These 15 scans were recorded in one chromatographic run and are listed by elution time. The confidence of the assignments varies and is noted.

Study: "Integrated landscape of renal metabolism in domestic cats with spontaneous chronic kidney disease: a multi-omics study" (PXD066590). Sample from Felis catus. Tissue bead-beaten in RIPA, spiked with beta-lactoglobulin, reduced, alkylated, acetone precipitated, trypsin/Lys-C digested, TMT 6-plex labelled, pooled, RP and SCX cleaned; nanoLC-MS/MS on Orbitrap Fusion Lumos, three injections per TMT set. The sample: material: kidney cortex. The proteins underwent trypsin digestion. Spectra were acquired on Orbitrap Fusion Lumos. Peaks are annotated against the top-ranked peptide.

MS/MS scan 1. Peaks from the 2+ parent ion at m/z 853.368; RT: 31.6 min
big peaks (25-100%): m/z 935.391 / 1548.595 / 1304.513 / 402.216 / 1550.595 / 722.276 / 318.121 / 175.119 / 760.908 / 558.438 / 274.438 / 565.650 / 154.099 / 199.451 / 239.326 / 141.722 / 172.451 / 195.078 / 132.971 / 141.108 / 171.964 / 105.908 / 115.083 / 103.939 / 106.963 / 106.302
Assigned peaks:
175.12: y1
1304.51: y10
402.22: b2
722.28: b4
935.39: b6
318.12: y2-NH3
Proposed sequence: (tmt)-GDC(cam)C(cam)VNYSSVC(cam)R - 0.90
Mods: a TMT 6/10/11-plex tag on the N-terminus, carbamidomethylation on C3, carbamidomethylation on C4 and carbamidomethylation on C11
Bond coverage: 4 of 11

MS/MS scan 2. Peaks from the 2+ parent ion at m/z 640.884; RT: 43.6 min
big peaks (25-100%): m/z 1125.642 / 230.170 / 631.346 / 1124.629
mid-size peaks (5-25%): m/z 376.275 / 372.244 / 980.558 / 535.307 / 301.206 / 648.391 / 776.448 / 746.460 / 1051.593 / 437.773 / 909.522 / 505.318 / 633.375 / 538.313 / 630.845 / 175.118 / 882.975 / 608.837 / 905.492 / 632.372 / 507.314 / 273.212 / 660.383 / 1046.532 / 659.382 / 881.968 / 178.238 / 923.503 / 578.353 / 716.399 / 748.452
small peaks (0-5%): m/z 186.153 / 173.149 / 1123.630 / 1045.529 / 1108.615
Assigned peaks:
376.28: y1
505.32: y2
633.38: y3
746.46: y4
909.52: y5
980.56: y6
301.21: b1
372.24: b2
535.31: b3
648.39: b4
776.45: b5
905.49: b6
273.21: a1
507.31: a3
748.45: a5
632.37: precursor-NH3^2
230.17: cleaved tag
Proposed sequence: (tmt)-AAYLQEK(tmt) - 0.99
Mods: a TMT 6/10/11-plex tag on the N-terminus and a TMT 6/10/11-plex tag on K7
Bond coverage: 6 of 6

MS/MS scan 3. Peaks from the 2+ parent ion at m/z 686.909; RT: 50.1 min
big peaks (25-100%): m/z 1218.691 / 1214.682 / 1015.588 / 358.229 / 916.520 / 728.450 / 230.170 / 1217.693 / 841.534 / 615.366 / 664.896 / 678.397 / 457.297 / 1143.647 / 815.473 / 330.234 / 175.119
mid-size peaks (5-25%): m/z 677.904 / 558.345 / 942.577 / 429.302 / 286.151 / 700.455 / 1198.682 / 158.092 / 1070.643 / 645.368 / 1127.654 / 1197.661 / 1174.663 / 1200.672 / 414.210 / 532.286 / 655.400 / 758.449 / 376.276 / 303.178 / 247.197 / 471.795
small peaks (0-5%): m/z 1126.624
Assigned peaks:
175.12: y1
303.18: y3
532.29: y5
645.37: y6
758.45: y7
815.47: y8
916.52: y9
1015.59: y10
358.23: b1
457.30: b2
558.35: b3
615.37: b4
728.45: b5
841.53: b6
942.58: b7
1070.64: b8
1127.65: b9
158.09: y1-NH3
286.15: y3-NH3
414.21: y4-NH3
330.23: a1
429.30: a2
700.46: a5
677.90: precursor-H2O^2
678.40: precursor-NH3^2
230.17: cleaved tag
Proposed sequence: (tmt)-QVTGIITQGAR - 0.99
Mods: a TMT 6/10/11-plex tag on the N-terminus
Bond coverage: 10 of 10

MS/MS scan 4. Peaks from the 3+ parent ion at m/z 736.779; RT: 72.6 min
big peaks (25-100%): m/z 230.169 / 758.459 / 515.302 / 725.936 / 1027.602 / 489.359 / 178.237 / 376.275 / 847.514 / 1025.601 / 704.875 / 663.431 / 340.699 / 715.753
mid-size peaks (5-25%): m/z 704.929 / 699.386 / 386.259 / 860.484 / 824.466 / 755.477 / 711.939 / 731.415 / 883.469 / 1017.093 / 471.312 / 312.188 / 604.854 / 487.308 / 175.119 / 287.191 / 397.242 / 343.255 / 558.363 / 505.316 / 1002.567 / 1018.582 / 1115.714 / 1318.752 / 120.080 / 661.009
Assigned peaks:
376.28: y1
489.36: y2
758.46: y5
1115.71: y6
558.36: y6^2
663.43: y8^2
755.48: y10^2
847.51: y12^2
287.19: b1
386.26: b2
515.30: b3
699.39: b5
883.47: b7
725.94: b10^2
860.48: b13^2
487.31: a3
230.17: cleaved tag
Proposed sequence: (tmt)-GVEPSPSPIK(tmt)PGDIK(tmt) - 0.99
Mods: a TMT 6/10/11-plex tag on the N-terminus, a TMT 6/10/11-plex tag on K10 and a TMT 6/10/11-plex tag on K15
Bond coverage: 9 of 14

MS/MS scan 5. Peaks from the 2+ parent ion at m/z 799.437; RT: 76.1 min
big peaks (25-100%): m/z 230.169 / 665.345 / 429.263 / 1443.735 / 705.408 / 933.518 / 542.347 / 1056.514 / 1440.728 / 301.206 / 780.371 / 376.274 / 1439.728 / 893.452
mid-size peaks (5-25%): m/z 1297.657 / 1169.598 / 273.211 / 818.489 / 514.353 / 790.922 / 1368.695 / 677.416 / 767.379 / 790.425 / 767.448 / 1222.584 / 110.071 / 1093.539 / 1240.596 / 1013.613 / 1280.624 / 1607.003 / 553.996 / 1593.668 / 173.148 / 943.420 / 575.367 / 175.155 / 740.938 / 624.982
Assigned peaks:
376.27: y1
665.35: y3
780.37: y4
893.45: y5
1056.51: y6
1169.60: y7
1297.66: y8
301.21: b1
429.26: b2
542.35: b3
705.41: b4
818.49: b5
933.52: b6
1093.54: b7
1222.58: b8
1280.62: y8-NH3
273.21: a1
514.35: a3
677.42: a4
790.43: precursor-H2O^2
790.92: precursor-NH3^2
230.17: cleaved tag
Proposed sequence: (tmt)-AQLYIDC(cam)EK(tmt) - 0.99
Mods: a TMT 6/10/11-plex tag on the N-terminus, carbamidomethylation on C7 and a TMT 6/10/11-plex tag on K9
Bond coverage: 8 of 8

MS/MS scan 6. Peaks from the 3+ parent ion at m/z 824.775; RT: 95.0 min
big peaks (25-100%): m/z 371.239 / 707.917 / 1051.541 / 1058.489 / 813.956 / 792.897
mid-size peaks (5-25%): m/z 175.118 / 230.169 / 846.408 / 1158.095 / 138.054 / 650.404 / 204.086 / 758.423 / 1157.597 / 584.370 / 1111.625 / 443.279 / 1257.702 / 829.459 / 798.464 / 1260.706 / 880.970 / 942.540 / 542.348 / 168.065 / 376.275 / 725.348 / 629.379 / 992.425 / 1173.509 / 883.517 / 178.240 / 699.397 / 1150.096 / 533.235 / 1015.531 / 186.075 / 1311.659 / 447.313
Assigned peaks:
175.12: y1
371.24: y3
846.41: y7
1058.49: y9
1173.51: y10
443.28: b3
542.35: b4
629.38: b5
758.42: b6
829.46: b7
942.54: b8
650.40: b9^2
707.92: b10^2
813.96: b12^2
1051.54: b16^2
699.40: b10-NH3^2
230.17: cleaved tag
Proposed sequence: (tmt)-GGVVSEALK(tmt)DPDVC(cam)TDPVR - 0.99
Mods: a TMT 6/10/11-plex tag on the N-terminus, a TMT 6/10/11-plex tag on K9 and carbamidomethylation on C14
Bond coverage: 11 of 18

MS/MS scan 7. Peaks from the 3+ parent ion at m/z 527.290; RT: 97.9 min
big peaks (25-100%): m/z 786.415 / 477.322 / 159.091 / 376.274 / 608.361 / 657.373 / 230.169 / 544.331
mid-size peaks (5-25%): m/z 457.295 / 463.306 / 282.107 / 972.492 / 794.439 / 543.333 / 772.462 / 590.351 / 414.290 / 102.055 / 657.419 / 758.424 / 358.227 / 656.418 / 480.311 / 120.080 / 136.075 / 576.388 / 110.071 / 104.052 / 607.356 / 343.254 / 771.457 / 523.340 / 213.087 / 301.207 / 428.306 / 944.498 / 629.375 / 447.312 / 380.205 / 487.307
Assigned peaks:
376.27: y1
477.32: y2
608.36: y3
794.44: y4
358.23: b1
457.30: b2
657.37: b4
786.42: b5
972.49: b6
590.35: y3-H2O
629.38: a4
758.42: a5
944.50: a6
102.06: immonium E
104.05: immonium M
159.09: immonium W
230.17: cleaved tag
Proposed sequence: (tmt)-QVAEEWMTK(tmt) - 0.99
Mods: a TMT 6/10/11-plex tag on the N-terminus and a TMT 6/10/11-plex tag on K9
Bond coverage: 7 of 8

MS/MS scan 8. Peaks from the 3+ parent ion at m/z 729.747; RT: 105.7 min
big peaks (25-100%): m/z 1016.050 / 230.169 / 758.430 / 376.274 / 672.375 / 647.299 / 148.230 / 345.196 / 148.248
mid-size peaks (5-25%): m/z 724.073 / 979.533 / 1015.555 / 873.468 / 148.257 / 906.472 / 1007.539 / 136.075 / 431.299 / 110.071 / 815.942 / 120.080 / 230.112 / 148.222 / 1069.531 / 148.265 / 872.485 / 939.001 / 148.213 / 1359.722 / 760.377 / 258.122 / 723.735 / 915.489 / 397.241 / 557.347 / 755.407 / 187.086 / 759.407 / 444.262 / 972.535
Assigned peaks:
376.27: y1
431.30: y3^2
758.43: y8^2
815.94: y9^2
872.49: y10^2
345.20: b1
444.26: b2
557.35: b3
672.38: b4
759.41: b5
906.47: b6
1069.53: b7
723.74: precursor-H2O^3
724.07: precursor-NH3^3
120.08: immonium F
136.08: immonium Y
230.17: cleaved tag
Proposed sequence: (tmt)-DVIDSFYQEQK(tmt)K(tmt) - 0.99
Mods: a TMT 6/10/11-plex tag on the N-terminus, a TMT 6/10/11-plex tag on K11 and a TMT 6/10/11-plex tag on K12
Bond coverage: 9 of 11

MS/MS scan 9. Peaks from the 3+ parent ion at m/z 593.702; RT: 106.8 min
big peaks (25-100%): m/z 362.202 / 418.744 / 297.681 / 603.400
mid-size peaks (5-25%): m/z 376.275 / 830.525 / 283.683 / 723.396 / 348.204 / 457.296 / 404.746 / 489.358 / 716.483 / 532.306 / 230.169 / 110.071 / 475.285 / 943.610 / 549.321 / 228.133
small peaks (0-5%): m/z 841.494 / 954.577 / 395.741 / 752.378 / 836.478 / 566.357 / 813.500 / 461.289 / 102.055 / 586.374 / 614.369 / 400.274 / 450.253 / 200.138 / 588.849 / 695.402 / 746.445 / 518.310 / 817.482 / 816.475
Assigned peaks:
376.28: y1
489.36: y2
603.40: y3
716.48: y4
830.53: y5
943.61: y6
400.27: b2
457.30: b3
297.68: b4^2
723.40: b5
362.20: b5^2
836.48: b6
418.74: b6^2
475.29: b7^2
532.31: b8^2
588.85: b9^2
586.37: y3-NH3
813.50: y5-NH3
695.40: a5
200.14: internal-IN-CO
228.13: internal-IN
102.06: immonium E
110.07: immonium H
230.17: cleaved tag
Proposed sequence: (tmt)-GIGHEIININLK(tmt) - 0.99
Mods: a TMT 6/10/11-plex tag on the N-terminus and a TMT 6/10/11-plex tag on K12
Bond coverage: 10 of 11

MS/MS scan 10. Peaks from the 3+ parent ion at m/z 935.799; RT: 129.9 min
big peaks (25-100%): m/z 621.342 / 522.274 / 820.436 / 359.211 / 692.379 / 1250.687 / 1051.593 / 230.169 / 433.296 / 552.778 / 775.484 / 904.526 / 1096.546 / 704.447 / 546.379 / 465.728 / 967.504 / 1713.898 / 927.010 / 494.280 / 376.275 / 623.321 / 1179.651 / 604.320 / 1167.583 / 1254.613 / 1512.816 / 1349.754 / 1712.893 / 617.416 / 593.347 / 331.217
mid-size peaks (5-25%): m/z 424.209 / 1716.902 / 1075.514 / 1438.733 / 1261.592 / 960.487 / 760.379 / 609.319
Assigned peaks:
604.32: y5
960.49: y8
1075.51: y9
1261.59: y10
494.28: b2
623.32: b3
760.38: b4
424.21: b5^2
552.78: b8^2
609.32: b9^2
465.73: b6-H2O^2
230.17: cleaved tag
Proposed sequence: (tmt)-YTEHSTVGLAQQWDQLDQLGMR - 0.90
Mods: a TMT 6/10/11-plex tag on the N-terminus
Bond coverage: 10 of 21

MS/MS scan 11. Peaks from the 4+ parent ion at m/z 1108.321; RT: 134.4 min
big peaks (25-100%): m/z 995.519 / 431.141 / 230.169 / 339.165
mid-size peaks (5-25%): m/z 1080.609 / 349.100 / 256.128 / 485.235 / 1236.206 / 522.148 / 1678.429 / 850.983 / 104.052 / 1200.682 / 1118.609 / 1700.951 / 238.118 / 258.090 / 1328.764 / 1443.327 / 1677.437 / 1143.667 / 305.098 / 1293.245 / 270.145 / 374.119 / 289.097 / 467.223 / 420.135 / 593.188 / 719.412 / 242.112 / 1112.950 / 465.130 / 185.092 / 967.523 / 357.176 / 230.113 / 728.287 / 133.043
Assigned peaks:
1700.95: y10
850.98: y10^2
1200.68: y14^2
1236.21: y15^2
1677.44: y24^2
1118.61: y24^3
305.10: b2
465.13: b3
522.15: b4
593.19: b5
238.12: internal-APS-H2O
256.13: internal-APS
270.15: internal-PAT
289.10: internal-C(cam)GA
349.10: internal-MC(cam)G
357.18: internal-PSAT
420.14: internal-MC(cam)GA
485.24: internal-PSATQ
104.05: immonium M
133.04: immonium C(cam)
230.17: cleaved tag
Proposed sequence: (ac)-MMC(cam)GAPSATQPATAETQAIADQVK(tmt)PQLEEQENK(tmt)K(tmt) - 0.60

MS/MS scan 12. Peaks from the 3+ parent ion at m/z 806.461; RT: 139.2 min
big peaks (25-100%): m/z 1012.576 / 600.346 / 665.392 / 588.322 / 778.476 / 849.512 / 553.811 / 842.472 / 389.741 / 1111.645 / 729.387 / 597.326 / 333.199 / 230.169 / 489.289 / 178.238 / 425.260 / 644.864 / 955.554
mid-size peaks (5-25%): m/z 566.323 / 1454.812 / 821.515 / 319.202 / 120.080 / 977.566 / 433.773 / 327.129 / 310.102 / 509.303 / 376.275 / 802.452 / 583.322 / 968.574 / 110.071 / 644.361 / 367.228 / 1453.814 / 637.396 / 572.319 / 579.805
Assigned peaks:
600.35: y5
729.39: y6
842.47: y7
955.55: y8
1012.58: y9
1111.65: y10
367.23: b1
509.30: b3
566.32: b4
665.39: b5
333.20: b5^2
778.48: b6
389.74: b6^2
849.51: b7
425.26: b7^2
977.57: b8
489.29: b8^2
553.81: b9^2
597.33: b10^2
583.32: y5-NH3
588.32: b10-H2O^2
644.86: b11-H2O^2
637.40: a5
821.52: a7
110.07: immonium H
230.17: cleaved tag
Proposed sequence: (tmt)-HAAGVLAQESLVGLLEPINTR - 0.99
Mods: a TMT 6/10/11-plex tag on the N-terminus
Bond coverage: 15 of 20

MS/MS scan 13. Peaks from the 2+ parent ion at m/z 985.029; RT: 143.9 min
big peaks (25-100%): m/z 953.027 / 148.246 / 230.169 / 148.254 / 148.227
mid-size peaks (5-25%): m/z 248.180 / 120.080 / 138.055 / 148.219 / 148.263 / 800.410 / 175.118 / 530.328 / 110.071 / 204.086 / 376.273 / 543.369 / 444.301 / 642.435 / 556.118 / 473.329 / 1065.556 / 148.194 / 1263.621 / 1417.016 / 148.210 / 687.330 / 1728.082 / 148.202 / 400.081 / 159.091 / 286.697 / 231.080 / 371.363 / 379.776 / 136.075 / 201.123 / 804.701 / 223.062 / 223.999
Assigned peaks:
175.12: y1
530.33: y4
1065.56: y9
444.30: b2
543.37: b3
642.44: b4
1263.62: y11-CH4SO
953.03: precursor-CH4SO^2
136.08: immonium Y
230.17: cleaved tag
Proposed sequence: (tmt)-TIVVM(ox)DSYGIDLLER - 0.90
Mods: a TMT 6/10/11-plex tag on the N-terminus and oxidation on M5
Bond coverage: 6 of 14

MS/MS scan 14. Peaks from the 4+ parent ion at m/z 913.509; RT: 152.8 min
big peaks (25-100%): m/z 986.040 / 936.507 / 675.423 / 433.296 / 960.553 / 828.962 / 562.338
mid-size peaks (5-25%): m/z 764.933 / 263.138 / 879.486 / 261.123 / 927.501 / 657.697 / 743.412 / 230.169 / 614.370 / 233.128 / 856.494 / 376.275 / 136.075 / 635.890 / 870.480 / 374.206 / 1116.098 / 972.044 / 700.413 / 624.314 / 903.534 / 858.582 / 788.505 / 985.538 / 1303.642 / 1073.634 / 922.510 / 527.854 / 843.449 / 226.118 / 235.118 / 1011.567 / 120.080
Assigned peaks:
376.28: y1
433.30: y2
562.34: y3
675.42: y4
788.51: y5
903.53: y6
960.55: y7
1073.63: y8
858.58: b4
527.85: b6^2
635.89: b8^2
700.41: b9^2
764.93: b10^2
828.96: b11^2
879.49: b12^2
936.51: b13^2
986.04: b14^2
1116.10: b16^2
870.48: b12-H2O^2
927.50: b13-H2O^2
233.13: internal-PY-CO
261.12: internal-PY
374.21: internal-PYI
136.08: immonium Y
230.17: cleaved tag
Proposed sequence: (tmt)-TGK(tmt)IPVTDEEQTNVPYIYAIGDILEGK(tmt) - 0.99
Mods: a TMT 6/10/11-plex tag on the N-terminus, a TMT 6/10/11-plex tag on K3 and a TMT 6/10/11-plex tag on K27
Bond coverage: 18 of 26

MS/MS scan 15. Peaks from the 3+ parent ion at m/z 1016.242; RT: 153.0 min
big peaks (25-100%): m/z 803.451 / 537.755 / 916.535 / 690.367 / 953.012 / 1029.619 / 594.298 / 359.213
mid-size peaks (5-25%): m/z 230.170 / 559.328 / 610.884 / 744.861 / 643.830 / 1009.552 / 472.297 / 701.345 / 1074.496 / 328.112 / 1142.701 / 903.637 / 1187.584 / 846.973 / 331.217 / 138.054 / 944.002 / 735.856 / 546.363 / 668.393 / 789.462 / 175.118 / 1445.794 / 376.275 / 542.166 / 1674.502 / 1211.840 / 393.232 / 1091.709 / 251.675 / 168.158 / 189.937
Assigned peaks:
376.28: y1
903.64: y4
1091.71: y6
546.36: y6^2
610.88: y7^2
668.39: y8^2
789.46: y10^2
846.97: y11^2
953.01: y13^2
1009.55: y14^2
359.21: b1
472.30: b2
559.33: b3
690.37: b4
803.45: b5
916.54: b6
1029.62: b7
1142.70: b8
944.00: y13-H2O^2
331.22: a1
328.11: internal-PDD
230.17: cleaved tag
Proposed sequence: (tmt)-ELSMIILLPDDIEDESTGLK(tmt)K(tmt) - 0.99
Mods: a TMT 6/10/11-plex tag on the N-terminus, a TMT 6/10/11-plex tag on K20 and a TMT 6/10/11-plex tag on K21
Bond coverage: 15 of 20